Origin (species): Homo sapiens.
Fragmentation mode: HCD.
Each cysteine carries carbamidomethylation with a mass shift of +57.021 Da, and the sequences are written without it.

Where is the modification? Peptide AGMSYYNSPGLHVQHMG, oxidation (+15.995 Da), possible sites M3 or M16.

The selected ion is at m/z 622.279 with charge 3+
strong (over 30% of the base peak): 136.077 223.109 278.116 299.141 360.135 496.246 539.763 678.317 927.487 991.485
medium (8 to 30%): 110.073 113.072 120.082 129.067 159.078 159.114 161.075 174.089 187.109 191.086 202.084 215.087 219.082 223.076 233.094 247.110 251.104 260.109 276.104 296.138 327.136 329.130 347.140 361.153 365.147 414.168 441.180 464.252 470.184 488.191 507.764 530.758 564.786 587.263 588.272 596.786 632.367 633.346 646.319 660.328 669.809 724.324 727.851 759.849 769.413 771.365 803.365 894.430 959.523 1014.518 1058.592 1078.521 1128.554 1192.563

M16, not M3, is consistent with y9++ at 496.246, y12++ at 678.317 and y9 at 991.485. It sits on M16: AGMSYYNSPGLHVQHM(+15.99)G.

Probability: 99%
Matched peaks:
136.077,immonium Y
991.485,y9
223.109,int. SY-CO
496.246,y9++
678.317,y12++
927.487,y9-CH4SO
278.116,int. YN
539.763,y10++
299.141,int. YY-CO
360.135,y3
596.786,y11++
724.324,y6
223.076,y2
251.104,int. SY
110.073,immonium H
646.319,y12-CH4SO++
347.140,b4
588.272,y11-NH3++
219.082,int. MS
803.365,y14++
329.130,b4-H2O
260.109,b3
1078.521,y10
587.263,y5
365.147,int. YNS
507.764,y10-CH4SO++
759.849,y13++
660.328,y6-CH4SO
327.136,int. YY
276.104,int. GMS
129.067,b2
202.084,int. NS
1192.563,y11
771.365,y14-CH4SO++
894.430,y8
1014.518,y10-CH4SO
191.086,int. MS-CO
296.138,y3-CH4SO
669.809,y12-NH3++
159.078,y2-CH4SO
564.786,y11-CH4SO++
727.851,y13-CH4SO++
233.094,int. SY-H2O
414.168,int. SYY
530.758,y10-H2O++
488.191,y4
441.180,int. YYN
174.089,int. NS-CO
470.184,y4-H2O